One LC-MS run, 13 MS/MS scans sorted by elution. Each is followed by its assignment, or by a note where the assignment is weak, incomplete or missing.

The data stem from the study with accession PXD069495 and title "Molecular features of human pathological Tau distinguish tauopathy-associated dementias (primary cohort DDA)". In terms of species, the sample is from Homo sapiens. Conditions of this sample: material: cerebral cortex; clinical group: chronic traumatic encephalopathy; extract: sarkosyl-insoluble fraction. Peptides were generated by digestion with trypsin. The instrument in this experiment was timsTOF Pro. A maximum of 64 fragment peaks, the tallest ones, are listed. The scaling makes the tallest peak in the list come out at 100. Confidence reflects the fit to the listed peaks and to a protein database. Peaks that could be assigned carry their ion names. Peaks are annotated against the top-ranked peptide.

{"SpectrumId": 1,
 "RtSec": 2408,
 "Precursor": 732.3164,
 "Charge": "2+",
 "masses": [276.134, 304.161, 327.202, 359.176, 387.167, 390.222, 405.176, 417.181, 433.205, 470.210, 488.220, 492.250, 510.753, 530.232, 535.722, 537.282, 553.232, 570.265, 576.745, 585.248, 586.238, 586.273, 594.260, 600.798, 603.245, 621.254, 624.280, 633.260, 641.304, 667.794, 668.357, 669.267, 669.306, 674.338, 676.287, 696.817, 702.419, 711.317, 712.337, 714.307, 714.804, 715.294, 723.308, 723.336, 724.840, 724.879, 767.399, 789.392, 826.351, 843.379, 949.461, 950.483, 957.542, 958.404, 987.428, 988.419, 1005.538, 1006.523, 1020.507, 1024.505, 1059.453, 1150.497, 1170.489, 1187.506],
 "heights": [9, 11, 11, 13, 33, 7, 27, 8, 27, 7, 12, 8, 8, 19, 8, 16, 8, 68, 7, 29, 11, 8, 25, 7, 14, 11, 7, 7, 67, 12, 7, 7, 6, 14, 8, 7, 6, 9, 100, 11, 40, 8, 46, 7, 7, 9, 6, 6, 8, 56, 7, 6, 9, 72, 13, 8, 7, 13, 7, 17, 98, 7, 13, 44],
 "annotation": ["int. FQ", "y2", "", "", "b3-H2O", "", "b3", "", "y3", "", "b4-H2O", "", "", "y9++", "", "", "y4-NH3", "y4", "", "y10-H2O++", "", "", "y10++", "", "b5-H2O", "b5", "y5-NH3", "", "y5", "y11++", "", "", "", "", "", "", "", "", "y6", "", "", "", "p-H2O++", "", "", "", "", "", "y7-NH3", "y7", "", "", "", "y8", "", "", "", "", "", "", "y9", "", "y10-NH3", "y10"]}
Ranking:
1. EFQTDMAAHEER 0.99

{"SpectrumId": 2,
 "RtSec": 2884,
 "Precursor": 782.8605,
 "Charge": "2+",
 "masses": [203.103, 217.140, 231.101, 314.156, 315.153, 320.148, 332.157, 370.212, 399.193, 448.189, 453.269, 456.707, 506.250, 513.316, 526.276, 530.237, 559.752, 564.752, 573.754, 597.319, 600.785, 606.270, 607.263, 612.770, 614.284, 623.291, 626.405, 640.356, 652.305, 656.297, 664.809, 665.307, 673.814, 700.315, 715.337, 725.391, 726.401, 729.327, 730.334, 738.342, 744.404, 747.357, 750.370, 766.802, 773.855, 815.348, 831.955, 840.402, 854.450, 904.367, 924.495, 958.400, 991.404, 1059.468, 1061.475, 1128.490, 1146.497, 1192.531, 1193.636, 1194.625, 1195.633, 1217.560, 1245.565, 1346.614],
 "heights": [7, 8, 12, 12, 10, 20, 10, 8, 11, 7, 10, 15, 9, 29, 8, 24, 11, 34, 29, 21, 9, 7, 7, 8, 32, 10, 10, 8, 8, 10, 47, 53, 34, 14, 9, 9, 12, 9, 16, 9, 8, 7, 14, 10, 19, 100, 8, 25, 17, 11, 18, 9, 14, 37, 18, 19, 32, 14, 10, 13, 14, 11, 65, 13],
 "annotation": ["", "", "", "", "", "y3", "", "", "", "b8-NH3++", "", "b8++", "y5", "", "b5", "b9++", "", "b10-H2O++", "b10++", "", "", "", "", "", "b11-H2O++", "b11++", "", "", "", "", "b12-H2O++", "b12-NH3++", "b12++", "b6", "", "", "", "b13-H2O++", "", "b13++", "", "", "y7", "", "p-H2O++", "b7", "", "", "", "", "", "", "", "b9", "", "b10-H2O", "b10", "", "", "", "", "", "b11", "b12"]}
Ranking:
1. RPSANC[+71.0371]DPFSVTEA 0.99

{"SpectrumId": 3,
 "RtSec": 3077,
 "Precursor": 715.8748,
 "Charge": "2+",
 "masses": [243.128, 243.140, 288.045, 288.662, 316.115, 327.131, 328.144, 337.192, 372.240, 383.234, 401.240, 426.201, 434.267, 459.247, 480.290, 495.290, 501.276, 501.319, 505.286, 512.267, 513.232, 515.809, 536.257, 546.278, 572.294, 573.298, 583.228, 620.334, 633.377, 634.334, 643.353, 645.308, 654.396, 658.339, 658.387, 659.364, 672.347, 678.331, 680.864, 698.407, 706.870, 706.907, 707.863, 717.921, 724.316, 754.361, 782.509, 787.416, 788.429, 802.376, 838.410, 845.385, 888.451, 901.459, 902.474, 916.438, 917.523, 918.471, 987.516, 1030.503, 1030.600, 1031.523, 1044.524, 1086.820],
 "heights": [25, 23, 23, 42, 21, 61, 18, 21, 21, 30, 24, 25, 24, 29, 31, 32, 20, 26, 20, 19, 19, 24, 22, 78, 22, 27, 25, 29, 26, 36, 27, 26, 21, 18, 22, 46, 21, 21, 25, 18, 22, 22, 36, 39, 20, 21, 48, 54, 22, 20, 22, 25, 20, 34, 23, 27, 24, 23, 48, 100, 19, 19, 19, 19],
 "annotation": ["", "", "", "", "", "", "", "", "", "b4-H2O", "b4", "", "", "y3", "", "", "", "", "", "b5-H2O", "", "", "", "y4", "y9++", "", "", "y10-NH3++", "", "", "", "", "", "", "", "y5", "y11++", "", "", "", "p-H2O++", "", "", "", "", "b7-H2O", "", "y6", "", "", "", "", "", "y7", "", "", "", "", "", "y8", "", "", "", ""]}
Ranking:
1. SSLLENQISHFR 0.99

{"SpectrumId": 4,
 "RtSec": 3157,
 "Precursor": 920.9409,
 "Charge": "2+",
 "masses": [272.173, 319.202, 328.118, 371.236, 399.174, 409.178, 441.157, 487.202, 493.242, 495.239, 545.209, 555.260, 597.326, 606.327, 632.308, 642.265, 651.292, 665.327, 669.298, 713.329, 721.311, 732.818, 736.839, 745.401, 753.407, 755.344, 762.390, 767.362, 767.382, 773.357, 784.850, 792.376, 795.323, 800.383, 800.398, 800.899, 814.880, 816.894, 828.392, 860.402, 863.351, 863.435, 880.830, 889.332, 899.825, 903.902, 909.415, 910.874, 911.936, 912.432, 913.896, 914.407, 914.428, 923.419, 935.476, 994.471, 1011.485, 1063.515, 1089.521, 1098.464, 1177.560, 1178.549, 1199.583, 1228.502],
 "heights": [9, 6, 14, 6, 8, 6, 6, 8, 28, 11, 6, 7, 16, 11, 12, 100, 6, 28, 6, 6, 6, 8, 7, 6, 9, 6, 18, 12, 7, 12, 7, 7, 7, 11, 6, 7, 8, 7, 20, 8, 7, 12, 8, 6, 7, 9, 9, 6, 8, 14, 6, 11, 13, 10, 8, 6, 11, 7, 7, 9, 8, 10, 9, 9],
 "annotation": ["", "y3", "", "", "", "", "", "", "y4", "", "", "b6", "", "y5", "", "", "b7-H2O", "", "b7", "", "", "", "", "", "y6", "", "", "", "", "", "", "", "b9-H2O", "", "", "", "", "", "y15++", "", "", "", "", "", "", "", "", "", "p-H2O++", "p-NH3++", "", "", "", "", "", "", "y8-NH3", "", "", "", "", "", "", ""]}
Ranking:
1. NAGPNTNGSQFFIC[+71.0371]TAK 0.90

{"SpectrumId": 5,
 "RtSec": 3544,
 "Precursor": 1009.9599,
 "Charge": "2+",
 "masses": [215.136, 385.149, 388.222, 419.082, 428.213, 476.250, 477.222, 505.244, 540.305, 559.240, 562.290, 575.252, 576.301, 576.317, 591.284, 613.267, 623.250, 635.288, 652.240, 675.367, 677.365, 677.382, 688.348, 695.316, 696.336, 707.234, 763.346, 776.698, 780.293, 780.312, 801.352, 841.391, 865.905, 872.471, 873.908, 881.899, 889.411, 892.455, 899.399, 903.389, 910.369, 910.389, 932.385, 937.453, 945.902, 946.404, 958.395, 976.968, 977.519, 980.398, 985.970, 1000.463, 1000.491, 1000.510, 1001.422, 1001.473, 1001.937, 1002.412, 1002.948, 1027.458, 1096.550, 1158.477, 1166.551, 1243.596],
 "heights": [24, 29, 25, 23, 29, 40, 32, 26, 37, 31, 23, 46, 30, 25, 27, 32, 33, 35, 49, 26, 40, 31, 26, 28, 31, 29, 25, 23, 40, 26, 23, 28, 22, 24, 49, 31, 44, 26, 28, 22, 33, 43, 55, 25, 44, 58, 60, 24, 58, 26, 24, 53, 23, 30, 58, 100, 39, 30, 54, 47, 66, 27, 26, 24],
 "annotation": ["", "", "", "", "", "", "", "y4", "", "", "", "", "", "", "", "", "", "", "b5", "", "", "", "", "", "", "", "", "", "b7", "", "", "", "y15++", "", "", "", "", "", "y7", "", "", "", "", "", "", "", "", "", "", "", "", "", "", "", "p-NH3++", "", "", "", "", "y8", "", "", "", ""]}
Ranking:
1. C[+71.0371]NFTDGALVQHQEWDGK 0.60

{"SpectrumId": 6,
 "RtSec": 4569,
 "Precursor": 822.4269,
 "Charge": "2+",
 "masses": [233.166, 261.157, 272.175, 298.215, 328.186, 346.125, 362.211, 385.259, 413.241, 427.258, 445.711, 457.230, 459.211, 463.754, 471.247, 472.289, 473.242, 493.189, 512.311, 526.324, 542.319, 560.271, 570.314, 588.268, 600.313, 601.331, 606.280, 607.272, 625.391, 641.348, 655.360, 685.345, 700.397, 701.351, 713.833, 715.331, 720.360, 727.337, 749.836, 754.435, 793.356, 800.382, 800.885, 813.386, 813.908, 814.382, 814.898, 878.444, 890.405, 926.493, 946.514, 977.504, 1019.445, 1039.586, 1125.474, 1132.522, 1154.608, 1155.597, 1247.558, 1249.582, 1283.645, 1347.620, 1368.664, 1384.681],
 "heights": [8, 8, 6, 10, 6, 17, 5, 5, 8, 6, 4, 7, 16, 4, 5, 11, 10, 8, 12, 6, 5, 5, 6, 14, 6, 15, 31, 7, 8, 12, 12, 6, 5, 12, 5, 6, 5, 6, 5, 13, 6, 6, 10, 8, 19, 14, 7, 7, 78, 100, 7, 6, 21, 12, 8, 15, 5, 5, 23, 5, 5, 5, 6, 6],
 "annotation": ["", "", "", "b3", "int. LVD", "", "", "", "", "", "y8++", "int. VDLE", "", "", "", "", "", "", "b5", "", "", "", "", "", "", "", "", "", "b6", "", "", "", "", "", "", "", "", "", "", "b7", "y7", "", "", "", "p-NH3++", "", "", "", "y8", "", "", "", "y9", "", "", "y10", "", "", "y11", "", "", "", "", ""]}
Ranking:
1. AILVDLEPGTMDS[+27.9949]VR 0.25
2. AILVDLEPGT[+27.9949]MDSVR 0.10
The site of the modification is ambiguous.

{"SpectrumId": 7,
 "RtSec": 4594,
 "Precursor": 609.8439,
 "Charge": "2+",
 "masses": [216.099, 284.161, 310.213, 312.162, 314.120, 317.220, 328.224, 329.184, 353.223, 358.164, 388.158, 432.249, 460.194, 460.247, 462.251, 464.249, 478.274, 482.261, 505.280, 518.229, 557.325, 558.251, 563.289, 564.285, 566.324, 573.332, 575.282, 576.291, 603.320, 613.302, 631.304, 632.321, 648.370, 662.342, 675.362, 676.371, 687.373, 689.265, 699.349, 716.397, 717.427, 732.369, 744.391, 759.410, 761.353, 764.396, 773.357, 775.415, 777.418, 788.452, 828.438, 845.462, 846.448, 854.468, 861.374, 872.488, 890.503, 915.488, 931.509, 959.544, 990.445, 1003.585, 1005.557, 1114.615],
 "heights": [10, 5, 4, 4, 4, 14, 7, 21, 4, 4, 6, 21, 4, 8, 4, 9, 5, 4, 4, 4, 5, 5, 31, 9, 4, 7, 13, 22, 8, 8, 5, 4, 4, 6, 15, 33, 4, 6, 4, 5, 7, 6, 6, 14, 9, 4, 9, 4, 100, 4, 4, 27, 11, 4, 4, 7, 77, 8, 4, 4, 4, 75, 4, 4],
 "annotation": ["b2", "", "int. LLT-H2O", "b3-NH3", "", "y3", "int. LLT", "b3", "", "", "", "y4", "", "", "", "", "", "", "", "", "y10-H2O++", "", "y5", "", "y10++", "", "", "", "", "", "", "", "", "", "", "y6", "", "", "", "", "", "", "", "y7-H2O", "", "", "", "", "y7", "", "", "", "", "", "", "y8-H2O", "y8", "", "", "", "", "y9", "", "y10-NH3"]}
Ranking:
1. SQLLTLMDGLK 0.99

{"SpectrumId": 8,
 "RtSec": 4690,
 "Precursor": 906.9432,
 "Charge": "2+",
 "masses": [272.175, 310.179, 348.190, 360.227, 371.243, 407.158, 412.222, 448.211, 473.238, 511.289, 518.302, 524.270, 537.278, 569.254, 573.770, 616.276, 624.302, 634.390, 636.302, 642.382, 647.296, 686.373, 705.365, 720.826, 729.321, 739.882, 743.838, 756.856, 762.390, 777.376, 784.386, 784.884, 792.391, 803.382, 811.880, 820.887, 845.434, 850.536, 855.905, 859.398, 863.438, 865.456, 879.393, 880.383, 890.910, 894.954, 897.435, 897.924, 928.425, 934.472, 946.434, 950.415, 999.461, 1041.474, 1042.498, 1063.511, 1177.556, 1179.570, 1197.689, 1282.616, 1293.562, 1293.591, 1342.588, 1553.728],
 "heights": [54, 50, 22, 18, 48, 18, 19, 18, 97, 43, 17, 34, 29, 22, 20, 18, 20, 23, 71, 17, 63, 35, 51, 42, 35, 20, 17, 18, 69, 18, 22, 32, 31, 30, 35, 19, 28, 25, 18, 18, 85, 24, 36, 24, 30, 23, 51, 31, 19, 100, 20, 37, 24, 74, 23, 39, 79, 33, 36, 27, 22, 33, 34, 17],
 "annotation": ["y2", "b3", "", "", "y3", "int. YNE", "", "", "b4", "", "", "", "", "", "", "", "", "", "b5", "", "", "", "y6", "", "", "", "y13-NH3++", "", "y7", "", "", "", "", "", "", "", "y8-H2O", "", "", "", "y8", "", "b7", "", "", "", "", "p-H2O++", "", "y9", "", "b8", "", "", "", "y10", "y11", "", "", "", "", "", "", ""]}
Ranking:
1. IN[-17.0265]VYYNEATGGNYVPR 0.70

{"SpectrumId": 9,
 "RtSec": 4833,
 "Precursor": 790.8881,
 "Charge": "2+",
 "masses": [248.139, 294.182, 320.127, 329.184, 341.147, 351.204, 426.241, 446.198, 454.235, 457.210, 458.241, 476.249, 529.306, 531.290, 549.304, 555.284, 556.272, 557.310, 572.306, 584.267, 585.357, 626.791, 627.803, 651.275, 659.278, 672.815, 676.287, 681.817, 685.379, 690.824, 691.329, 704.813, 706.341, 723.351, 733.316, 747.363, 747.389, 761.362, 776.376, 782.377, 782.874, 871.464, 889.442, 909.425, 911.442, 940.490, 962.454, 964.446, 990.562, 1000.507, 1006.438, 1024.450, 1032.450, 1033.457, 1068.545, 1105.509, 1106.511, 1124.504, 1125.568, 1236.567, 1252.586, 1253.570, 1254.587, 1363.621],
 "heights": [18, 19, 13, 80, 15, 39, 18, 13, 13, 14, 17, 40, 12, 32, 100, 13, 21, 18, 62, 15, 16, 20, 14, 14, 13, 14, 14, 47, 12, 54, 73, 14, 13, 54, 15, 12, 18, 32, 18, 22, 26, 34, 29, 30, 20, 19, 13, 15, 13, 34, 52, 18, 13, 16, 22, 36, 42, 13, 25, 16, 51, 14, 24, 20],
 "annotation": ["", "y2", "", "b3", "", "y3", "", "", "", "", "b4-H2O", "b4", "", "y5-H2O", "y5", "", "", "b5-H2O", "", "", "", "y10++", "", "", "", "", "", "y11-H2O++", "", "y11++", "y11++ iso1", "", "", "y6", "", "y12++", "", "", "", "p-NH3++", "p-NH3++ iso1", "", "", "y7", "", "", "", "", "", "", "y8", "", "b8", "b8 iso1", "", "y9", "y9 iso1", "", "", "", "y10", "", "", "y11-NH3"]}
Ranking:
1. SIQFVD[-18.0106]WC[+71.0371]PTGFK 0.90

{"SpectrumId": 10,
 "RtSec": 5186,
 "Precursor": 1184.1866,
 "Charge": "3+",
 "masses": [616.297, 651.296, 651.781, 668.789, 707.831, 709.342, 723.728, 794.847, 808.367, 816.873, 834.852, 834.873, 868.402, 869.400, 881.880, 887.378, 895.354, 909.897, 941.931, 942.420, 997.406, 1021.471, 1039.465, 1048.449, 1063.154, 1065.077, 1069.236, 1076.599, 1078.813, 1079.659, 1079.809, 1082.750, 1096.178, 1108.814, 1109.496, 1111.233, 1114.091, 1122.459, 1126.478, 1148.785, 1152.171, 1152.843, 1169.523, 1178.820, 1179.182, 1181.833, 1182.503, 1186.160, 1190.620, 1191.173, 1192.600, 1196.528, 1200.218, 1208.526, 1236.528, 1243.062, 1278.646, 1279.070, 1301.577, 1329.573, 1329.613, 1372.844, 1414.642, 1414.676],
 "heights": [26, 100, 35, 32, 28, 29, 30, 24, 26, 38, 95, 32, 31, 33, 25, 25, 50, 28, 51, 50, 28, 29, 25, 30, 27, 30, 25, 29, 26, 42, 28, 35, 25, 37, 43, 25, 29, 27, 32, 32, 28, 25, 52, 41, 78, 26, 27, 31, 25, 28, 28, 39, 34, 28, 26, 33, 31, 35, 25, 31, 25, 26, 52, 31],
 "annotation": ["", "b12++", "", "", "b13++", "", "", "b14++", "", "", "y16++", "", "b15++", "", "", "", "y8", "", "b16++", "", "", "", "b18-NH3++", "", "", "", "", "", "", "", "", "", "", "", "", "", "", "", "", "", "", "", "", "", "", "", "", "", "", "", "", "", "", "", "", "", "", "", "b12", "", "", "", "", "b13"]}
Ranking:
1. QTFTGHESDINAIC[+71.0371]FFPN[+0.9840]GNAFATGSDDATC[+71.0371]R 0.25
2. QTFTGHESDINAIC[+71.0371]FFPNGN[+0.9840]AFATGSDDATC[+71.0371]R 0.10
The site of the modification is ambiguous.

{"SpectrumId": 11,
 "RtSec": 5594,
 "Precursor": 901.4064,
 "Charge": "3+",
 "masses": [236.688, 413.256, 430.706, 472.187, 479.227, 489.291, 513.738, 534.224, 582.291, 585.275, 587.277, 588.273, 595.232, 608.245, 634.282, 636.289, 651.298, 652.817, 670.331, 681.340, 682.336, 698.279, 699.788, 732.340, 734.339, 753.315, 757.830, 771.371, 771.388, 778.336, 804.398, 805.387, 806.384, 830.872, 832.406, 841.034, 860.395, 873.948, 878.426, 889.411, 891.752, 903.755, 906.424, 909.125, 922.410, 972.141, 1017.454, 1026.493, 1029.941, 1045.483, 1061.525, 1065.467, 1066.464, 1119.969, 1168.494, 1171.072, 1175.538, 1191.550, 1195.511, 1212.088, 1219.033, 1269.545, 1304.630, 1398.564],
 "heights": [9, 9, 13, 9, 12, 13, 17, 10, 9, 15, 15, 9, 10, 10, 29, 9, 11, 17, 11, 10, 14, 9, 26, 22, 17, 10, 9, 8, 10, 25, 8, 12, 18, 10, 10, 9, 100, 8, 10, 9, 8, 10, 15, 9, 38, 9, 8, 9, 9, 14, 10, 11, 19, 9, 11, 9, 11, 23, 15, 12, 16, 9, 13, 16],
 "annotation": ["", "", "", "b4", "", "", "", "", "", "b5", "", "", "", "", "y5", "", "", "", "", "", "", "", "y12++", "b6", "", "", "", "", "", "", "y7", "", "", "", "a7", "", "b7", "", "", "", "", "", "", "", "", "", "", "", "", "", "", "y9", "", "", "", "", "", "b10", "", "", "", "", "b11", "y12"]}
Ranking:
1. C[+71.0371]PEALFQPSFLGM[+15.9949]ESC[+71.0371]GIHETTF 0.90

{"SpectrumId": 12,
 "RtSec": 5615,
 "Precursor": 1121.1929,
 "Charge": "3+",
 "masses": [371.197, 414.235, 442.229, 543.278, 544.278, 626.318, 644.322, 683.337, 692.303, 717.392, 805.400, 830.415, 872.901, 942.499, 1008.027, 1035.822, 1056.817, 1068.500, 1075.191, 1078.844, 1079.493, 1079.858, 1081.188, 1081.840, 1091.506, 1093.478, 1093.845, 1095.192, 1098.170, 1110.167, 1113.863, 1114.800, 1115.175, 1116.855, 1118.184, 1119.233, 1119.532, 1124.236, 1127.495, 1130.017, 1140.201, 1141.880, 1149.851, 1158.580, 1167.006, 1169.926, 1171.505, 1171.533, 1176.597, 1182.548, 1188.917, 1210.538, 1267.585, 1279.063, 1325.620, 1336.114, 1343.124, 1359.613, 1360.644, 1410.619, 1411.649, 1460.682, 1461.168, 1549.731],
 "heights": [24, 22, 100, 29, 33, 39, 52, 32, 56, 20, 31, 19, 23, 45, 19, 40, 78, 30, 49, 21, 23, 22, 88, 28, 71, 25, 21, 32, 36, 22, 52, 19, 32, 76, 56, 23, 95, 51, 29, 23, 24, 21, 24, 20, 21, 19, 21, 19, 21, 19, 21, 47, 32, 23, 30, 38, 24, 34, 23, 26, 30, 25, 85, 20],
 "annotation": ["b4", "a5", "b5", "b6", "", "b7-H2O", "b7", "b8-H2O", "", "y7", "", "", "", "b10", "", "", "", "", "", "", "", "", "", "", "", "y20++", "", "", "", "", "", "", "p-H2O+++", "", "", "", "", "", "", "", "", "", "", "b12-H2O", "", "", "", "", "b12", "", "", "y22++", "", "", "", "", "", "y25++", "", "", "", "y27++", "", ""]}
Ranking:
1. GAEIATTGQLYAAWDGGLDHC[+71.0371]SP[+15.9949]GWLADGSVR 0.35

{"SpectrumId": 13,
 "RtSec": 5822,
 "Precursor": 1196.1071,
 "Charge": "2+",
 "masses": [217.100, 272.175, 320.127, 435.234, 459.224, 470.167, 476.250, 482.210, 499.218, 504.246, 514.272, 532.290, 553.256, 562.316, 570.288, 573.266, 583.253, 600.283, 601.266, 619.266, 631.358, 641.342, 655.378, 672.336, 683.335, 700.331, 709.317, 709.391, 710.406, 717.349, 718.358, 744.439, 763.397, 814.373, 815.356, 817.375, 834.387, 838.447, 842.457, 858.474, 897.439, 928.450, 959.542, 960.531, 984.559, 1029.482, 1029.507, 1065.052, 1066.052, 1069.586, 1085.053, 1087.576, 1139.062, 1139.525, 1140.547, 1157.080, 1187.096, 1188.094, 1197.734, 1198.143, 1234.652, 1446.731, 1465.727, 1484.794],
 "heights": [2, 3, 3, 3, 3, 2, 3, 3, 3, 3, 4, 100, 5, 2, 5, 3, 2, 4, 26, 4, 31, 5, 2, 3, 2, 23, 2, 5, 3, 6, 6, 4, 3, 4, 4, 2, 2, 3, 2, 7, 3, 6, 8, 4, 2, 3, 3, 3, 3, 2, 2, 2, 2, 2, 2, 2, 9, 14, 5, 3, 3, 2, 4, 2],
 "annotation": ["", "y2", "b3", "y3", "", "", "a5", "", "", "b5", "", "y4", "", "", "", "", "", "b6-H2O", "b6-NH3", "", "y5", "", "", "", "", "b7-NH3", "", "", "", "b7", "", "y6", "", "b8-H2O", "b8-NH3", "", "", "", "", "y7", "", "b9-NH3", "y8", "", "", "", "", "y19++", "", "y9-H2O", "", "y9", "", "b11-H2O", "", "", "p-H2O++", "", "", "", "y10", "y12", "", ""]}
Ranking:
1. FDGALNVDLT[-18.0106]EFQTNLVPYPR 0.45
2. FDGALNVDLTE[-18.0106]FQTNLVPYPR 0.40
The site of the modification is ambiguous.